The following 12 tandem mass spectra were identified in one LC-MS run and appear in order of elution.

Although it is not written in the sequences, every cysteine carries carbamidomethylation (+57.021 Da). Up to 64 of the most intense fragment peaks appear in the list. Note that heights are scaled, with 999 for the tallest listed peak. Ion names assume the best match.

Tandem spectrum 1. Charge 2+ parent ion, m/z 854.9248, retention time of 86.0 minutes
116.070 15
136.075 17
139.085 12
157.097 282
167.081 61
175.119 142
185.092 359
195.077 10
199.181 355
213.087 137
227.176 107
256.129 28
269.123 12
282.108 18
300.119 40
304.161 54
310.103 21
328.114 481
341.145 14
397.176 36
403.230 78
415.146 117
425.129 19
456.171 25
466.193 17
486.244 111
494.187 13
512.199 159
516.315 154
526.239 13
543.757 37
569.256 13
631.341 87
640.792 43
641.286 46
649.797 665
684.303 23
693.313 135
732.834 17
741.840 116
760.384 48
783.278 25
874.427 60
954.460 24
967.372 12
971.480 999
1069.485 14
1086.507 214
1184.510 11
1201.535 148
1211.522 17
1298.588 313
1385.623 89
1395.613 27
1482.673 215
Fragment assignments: 175.119 [y1] | 304.161 [y2] | 403.230 [y3] | 516.315 [y4] | 631.341 [y5] | 760.384 [y6] | 874.427 [y7] | 971.480 [y8] | 486.244 [y8++] | 1086.507 [y9] | 543.757 [y9++] | 1201.535 [y10] | 1298.588 [y11] | 649.797 [y11++] | 1385.623 [y12] | 693.313 [y12++] | 1482.673 [y13] | 741.840 [y13++] | 227.176 [b2] | 954.460 [y8-NH3] | 1069.485 [y9-NH3] | 1184.510 [y10-NH3] | 640.792 [y11-H2O++] | 641.286 [y11-NH3++] | 684.303 [y12-H2O++] | 732.834 [y13-H2O++] | 199.181 [a2] | 157.097 [PS-CO internal] | 167.081 [PS-H2O internal] | 185.092 [PS internal] | 213.087 [PD internal] | 282.108 [SPD-H2O internal] | 300.119 [SPD internal] | 328.114 [PDD internal] | 341.145 [PNE internal] | 415.146 [SPDD internal] | 456.171 [DPNE internal] | 512.199 [PSPDD internal] | 569.256 [PNEDI internal]
Leading candidate: IIPSPDDPNEDIVER [99%]
Formula: C73H117N19O28
Theoretical neutral mass: 1707.8315 Da
Precursor mass error: +2.0 ppm
Bond coverage: 13 of 14
Protein match: Joining chain of multimeric IgA and IgM (JCHAIN, A0A8C0Q3V1)
Protein's organism: Canis lupus

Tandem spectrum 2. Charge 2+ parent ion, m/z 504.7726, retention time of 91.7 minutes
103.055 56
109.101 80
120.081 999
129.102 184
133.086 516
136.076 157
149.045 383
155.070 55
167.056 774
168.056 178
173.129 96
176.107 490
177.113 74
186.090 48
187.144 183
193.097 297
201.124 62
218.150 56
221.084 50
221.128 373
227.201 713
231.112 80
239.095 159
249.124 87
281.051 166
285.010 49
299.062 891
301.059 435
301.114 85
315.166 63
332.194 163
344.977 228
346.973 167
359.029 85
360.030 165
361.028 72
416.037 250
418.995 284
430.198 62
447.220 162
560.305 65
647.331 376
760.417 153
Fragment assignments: 218.150 [y2] | 332.194 [y3] | 447.220 [y4] | 560.305 [y5] | 647.331 [y6] | 760.417 [y7] | 249.124 [b2] | 129.102 [y1-H2O] | 201.124 [y2-NH3] | 315.166 [y3-NH3] | 430.198 [y4-NH3] | 231.112 [b2-H2O] | 221.128 [a2] | 301.114 [DNA internal] | 120.081 [F immonium]
Leading candidate: FTISIDNAK [99%]
Formula: C45H73N11O15
Theoretical neutral mass: 1007.5288 Da
Precursor mass error: +1.9 ppm
Bond coverage: 6 of 8
Protein match: Ig-like domain-containing protein (A0A8I3S6H5)
Protein's organism: Canis lupus

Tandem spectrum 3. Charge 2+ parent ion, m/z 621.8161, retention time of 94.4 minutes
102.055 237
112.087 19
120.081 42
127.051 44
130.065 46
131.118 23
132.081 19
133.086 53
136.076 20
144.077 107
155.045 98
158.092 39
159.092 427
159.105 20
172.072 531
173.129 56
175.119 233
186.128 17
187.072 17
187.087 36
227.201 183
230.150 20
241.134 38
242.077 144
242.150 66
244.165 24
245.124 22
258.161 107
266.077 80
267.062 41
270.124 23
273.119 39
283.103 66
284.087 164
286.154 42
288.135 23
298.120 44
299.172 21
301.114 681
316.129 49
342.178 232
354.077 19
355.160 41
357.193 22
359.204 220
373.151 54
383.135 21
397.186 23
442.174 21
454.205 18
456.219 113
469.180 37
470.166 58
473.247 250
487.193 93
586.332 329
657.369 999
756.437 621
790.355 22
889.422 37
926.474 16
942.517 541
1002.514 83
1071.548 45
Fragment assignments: 175.119 [y1] | 359.204 [y3] | 473.247 [y4] | 586.332 [y5] | 657.369 [y6] | 756.437 [y7] | 942.517 [y8] | 172.072 [b2] | 301.114 [b3] | 487.193 [b4] | 158.092 [y1-NH3] | 245.124 [y2-NH3] | 342.178 [y3-NH3] | 456.219 [y4-NH3] | 155.045 [b2-NH3] | 283.103 [b3-H2O] | 284.087 [b3-NH3] | 469.180 [b4-H2O] | 470.166 [b4-NH3] | 144.077 [a2] | 273.119 [a3] | 187.072 [GE internal] | 258.161 [WV-CO internal] | 286.154 [WV internal] | 288.135 [EW-CO internal] | 298.120 [EW-H2O internal] | 299.172 [ALN internal] | 316.129 [EW internal] | 357.193 [WVA internal] | 373.151 [GEW internal] | 102.055 [E immonium] | 112.087 [R-NH3 immonium] | 159.092 [W immonium]
Leading candidate: NGEWVALNPSR [99%]
Formula: C54H83N17O17
Theoretical neutral mass: 1241.6153 Da
Precursor mass error: +1.9 ppm
Bond coverage: 8 of 10
Protein match: Complement factor H (CFH, A0A8C0S2A6)
Protein's organism: Canis lupus

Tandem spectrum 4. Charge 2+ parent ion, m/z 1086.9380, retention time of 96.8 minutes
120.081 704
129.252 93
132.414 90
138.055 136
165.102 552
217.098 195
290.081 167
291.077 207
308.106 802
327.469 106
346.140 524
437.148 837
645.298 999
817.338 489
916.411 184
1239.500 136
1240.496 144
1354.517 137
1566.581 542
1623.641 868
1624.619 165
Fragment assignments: 645.298 [y5] | 817.338 [y7] | 916.411 [y8] | 1239.500 [y10] | 1354.517 [y11] | 1623.641 [y14] | 308.106 [b2] | 437.148 [b3] | 290.081 [CE internal] | 120.081 [F immonium] | 1240.496 [y10 isotope]
Leading candidate: FCEIGPDDCYVGDGYSYR [90%]
Formula: C94H129N23O33S2
Theoretical neutral mass: 2171.8565 Da
Precursor mass error: +2.3 ppm
Bond coverage: 8 of 17

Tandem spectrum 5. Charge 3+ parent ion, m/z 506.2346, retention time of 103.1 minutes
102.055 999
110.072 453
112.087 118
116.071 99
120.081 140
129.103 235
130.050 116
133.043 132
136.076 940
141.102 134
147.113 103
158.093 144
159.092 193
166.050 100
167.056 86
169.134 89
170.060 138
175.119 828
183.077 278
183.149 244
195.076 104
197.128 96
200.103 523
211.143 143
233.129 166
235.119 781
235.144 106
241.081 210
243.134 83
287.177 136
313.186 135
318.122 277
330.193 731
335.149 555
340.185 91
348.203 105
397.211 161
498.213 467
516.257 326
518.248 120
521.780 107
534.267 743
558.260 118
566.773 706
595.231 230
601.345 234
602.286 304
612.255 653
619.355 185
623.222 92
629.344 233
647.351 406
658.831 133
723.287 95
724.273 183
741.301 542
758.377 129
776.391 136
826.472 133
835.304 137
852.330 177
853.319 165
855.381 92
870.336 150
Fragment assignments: 175.119 [y1] | 335.149 [y2] | 498.213 [y3] | 612.255 [y4] | 741.301 [y5] | 870.336 [y6] | 235.119 [b2] | 348.203 [b3] | 534.267 [b5] | 647.351 [b6] | 776.391 [b7] | 158.093 [y1-NH3] | 318.122 [y2-NH3] | 595.231 [y4-NH3] | 723.287 [y5-H2O] | 724.273 [y5-NH3] | 852.330 [y6-H2O] | 853.319 [y6-NH3] | 330.193 [b3-H2O] | 516.257 [b5-H2O] | 629.344 [b6-H2O] | 758.377 [b7-H2O] | 619.355 [a6] | 183.149 [PL-CO internal] | 211.143 [PL internal] | 243.134 [LE internal] | 340.185 [PLE internal] | 397.211 [PLEG internal] | 102.055 [E immonium] | 110.072 [H immonium] | 112.087 [R-NH3 immonium] | 133.043 [C(cam) immonium] | 136.076 [Y immonium]
Leading candidate: HPLEGLEENYCR [99%]
Formula: C64H97N19O22S
Theoretical neutral mass: 1515.6776 Da
Precursor mass error: +2.9 ppm
Bond coverage: 9 of 11

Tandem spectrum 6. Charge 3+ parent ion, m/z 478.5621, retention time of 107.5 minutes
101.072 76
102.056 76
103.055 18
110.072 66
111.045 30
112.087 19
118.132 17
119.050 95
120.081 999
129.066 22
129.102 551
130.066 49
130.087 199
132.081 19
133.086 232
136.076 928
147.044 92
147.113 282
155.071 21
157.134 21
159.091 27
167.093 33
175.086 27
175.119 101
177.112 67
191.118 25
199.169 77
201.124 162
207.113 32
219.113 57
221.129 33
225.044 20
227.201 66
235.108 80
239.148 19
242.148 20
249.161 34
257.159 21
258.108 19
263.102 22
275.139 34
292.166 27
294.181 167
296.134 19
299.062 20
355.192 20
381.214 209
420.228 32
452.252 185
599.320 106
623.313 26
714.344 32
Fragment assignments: 147.113 [y1] | 294.181 [y2] | 381.214 [y3] | 452.252 [y4] | 599.320 [y5] | 714.344 [y6] | 292.166 [b2] | 420.228 [b3] | 275.139 [b4++] | 129.102 [y1-H2O] | 130.087 [y1-NH3] | 191.118 [FA-CO internal] | 207.113 [SF-CO internal] | 219.113 [FA internal] | 235.108 [SF internal] | 257.159 [KQ internal] | 258.108 [QE internal] | 263.102 [DF internal] | 101.072 [Q immonium] | 102.056 [E immonium] | 120.081 [F immonium] | 136.076 [Y immonium]
Leading candidate: YKQENGDFASFK [99%]
Formula: C65H92N16O21
Theoretical neutral mass: 1432.6623 Da
Precursor mass error: +1.5 ppm
Bond coverage: 9 of 11

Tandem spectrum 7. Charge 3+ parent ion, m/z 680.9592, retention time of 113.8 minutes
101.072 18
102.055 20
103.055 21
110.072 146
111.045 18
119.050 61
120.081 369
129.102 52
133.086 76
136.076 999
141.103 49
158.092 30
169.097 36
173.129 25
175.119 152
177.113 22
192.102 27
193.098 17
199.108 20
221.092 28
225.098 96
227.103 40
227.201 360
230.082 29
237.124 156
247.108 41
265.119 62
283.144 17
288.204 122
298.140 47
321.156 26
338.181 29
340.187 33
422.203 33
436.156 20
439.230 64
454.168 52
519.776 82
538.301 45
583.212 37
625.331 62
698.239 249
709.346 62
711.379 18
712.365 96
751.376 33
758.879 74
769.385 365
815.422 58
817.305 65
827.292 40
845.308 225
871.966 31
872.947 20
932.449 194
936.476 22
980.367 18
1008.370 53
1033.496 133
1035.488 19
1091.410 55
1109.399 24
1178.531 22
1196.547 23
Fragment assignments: 175.119 [y1] | 338.181 [y2] | 439.230 [y3] | 538.301 [y4] | 625.331 [y5] | 712.365 [y6] | 769.385 [y7] | 932.449 [y8] | 1033.496 [y9] | 225.098 [b2] | 454.168 [b5] | 583.212 [b6] | 698.239 [b7] | 845.308 [b8] | 1008.370 [b9] | 158.092 [y1-NH3] | 321.156 [y2-NH3] | 422.203 [y3-NH3] | 751.376 [y7-H2O] | 436.156 [b5-H2O] | 827.292 [b8-H2O] | 1091.410 [b10-H2O] | 193.098 [YG-CO internal] | 221.092 [YG internal] | 237.124 [YT-CO internal] | 247.108 [YT-H2O internal] | 265.119 [YT internal] | 102.055 [E immonium] | 110.072 [H immonium] | 120.081 [F immonium] | 136.076 [Y immonium]
Leading candidate: HSGGDEDFYTYGSSVTYR [99%]
Formula: C89H121N23O33
Theoretical neutral mass: 2039.8497 Da
Precursor mass error: +3.0 ppm
Bond coverage: 14 of 17
Protein match: Complement component 4 binding protein alpha (LOC100855476, A0A8C0YYV5)
Protein's organism: Canis lupus

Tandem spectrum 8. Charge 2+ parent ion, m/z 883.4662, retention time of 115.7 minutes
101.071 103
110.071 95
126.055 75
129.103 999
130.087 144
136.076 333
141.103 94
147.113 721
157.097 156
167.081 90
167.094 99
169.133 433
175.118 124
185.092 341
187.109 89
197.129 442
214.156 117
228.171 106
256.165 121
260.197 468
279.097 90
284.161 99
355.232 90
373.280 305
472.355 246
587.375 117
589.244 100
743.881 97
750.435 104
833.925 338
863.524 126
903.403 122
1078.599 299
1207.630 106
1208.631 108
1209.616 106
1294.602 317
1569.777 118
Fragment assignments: 147.113 [y1] | 260.197 [y2] | 373.280 [y3] | 472.355 [y4] | 587.375 [y5] | 750.435 [y6] | 863.524 [y7] | 1078.599 [y9] | 1569.777 [y14] | 833.925 [y15++] | 197.129 [b2] | 284.161 [b3] | 903.403 [b9] | 1294.602 [b12] | 129.103 [y1-H2O] | 130.087 [y1-NH3] | 169.133 [a2] | 256.165 [a3] | 157.097 [PS-CO internal] | 167.081 [PS-H2O internal] | 185.092 [PS internal] | 279.097 [YD internal] | 589.244 [PSSTSE internal] | 101.071 [Q immonium] | 136.076 [Y immonium]
Leading candidate: VPSSTSESQLYDVLIK [99%]
Formula: C78H128N18O28
Theoretical neutral mass: 1764.9145 Da
Precursor mass error: +1.9 ppm
Bond coverage: 11 of 15

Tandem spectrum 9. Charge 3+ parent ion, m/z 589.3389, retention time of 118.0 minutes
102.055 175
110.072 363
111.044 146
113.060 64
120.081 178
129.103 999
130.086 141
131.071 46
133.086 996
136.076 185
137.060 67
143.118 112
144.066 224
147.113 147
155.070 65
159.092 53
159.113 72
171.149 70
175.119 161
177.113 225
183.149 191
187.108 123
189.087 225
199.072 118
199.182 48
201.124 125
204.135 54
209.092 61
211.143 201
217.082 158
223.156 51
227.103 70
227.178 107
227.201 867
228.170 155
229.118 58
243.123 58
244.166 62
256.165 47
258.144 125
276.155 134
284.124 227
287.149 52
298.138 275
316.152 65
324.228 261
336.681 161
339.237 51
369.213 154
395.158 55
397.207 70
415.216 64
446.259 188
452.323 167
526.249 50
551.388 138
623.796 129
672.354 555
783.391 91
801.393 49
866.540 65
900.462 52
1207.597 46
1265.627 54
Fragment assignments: 147.113 [y1] | 276.155 [y2] | 446.259 [y4] | 672.354 [y6] | 336.681 [y6++] | 801.393 [y7] | 900.462 [y8] | 217.082 [b2] | 316.152 [b3] | 415.216 [b4] | 866.540 [b8] | 129.103 [y1-H2O] | 130.086 [y1-NH3] | 258.144 [y2-H2O] | 783.391 [y7-H2O] | 199.072 [b2-H2O] | 298.138 [b3-H2O] | 397.207 [b4-H2O] | 189.087 [a2] | 284.124 [PEG internal] | 324.228 [PLL internal] | 339.237 [KPL internal] | 452.323 [KPLL internal] | 526.249 [PEGIE internal] | 102.055 [E immonium]
Leading candidate: DTVVKPLLVEPEGIEK [99%]
Formula: C80H136N18O26
Theoretical neutral mass: 1764.9873 Da
Precursor mass error: +4.3 ppm
Bond coverage: 9 of 15
Protein match: Pregnancy zone protein-like (LOC611458, A0A8P0NTM6)
Protein's organism: Canis lupus

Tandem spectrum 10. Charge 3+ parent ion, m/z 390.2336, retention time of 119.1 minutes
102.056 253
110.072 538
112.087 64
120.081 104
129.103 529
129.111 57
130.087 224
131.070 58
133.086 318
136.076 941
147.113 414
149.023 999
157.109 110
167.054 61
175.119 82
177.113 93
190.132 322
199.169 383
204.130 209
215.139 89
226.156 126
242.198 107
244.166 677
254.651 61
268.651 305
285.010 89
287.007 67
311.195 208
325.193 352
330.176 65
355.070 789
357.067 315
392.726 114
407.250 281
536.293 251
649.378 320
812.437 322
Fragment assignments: 147.113 [y1] | 536.293 [b4] | 268.651 [b4++] | 649.378 [b5] | 325.193 [b5++] | 129.103 [y1-H2O] | 130.087 [y1-NH3] | 129.111 [a1] | 102.056 [E immonium] | 110.072 [H immonium] | 112.087 [R-NH3 immonium] | 136.076 [Y immonium]
Leading candidate: RHELLPIYK [85%]
Formula: C55H89N15O13
Theoretical neutral mass: 1167.6764 Da
Precursor mass error: +2.2 ppm
Bond coverage: 3 of 8
Protein match: Zinc finger C2HC domain-containing protein 1A (A0A8C0N1M3)
Protein's organism: Canis lupus

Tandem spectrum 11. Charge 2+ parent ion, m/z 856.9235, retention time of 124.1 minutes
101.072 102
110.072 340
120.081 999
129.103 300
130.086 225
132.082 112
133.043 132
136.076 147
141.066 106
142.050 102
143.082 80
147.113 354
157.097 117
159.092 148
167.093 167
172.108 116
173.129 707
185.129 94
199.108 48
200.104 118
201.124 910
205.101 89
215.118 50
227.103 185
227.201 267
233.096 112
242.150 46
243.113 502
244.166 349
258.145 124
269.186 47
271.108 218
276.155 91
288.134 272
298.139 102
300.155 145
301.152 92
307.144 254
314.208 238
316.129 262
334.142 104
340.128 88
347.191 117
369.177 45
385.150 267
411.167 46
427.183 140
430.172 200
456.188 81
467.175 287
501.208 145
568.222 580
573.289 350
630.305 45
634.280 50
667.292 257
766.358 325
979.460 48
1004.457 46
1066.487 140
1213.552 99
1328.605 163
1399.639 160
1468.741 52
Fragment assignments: 147.113 [y1] | 307.144 [y2] | 467.175 [y3] | 568.222 [y4] | 667.292 [y5] | 766.358 [y6] | 1328.605 [y11] | 1399.639 [y12] | 201.124 [b2] | 314.208 [b3] | 129.103 [y1-H2O] | 130.086 [y1-NH3] | 173.129 [a2] | 185.129 [LA internal] | 300.155 [LAD internal] | 301.152 [SNV internal] | 334.142 [ADF internal] | 120.081 [F immonium] | 133.043 [C(cam) immonium]
Leading candidate: SLLADFSNVVVTCCK [99%]
Formula: C73H121N19O24S2
Theoretical neutral mass: 1711.8273 Da
Precursor mass error: +3.0 ppm
Bond coverage: 9 of 14
Protein match: Afamin (AFM, A0A8I3NCZ8)
Protein's organism: Canis lupus

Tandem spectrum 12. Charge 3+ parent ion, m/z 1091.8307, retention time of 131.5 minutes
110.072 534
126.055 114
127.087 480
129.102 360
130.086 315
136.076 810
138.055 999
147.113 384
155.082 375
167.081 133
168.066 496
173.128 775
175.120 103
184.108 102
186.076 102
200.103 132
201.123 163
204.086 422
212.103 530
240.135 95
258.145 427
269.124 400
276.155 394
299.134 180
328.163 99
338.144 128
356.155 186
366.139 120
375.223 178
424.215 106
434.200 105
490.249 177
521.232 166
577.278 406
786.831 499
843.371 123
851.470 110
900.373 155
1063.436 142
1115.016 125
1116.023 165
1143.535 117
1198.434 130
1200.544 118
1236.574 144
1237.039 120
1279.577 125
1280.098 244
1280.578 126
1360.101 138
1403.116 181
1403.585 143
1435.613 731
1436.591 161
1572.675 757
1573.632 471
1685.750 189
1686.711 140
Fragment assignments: 147.113 [y1] | 276.155 [y2] | 375.223 [y3] | 490.249 [y4] | 577.278 [y5] | 900.373 [y7] | 1063.436 [y8] | 1435.613 [y12] | 1572.675 [y13] | 786.831 [y13++] | 1685.750 [y14] | 843.371 [y14++] | 1115.016 [y19++] | 1143.535 [y20++] | 1200.544 [y21++] | 1279.577 [y23++] | 1403.116 [y25++] | 201.123 [b2] | 258.145 [b3] | 129.102 [y1-H2O] | 130.086 [y1-NH3] | 240.135 [b3-H2O] | 173.128 [a2] | 127.087 [GP-CO internal] | 155.082 [GP internal] | 184.108 [PN-CO internal] | 212.103 [PN internal] | 269.124 [GPN internal] | 299.134 [PNS internal] | 356.155 [GPNS internal] | 110.072 [H immonium] | 136.076 [Y immonium]
Leading candidate: SLGPNSCSANGPGLYLIHGSDLYCYSDVEK [99%]
Formula: C141H213N37O49S2
Theoretical neutral mass: 3272.4754 Da
Precursor mass error: -1.6 ppm
Bond coverage: 17 of 29
Protein match: Hemopexin (HPX, A0A8C0T7L3)
Protein's organism: Canis lupus

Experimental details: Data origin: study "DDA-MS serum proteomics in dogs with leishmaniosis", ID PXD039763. Sample: Canis lupus familiaris. Experimental condition: material: serum; extract: SCX elution 100 mM NH4HCO3. Digested with trypsin. The experiment used Q Exactive as its mass spectrometer.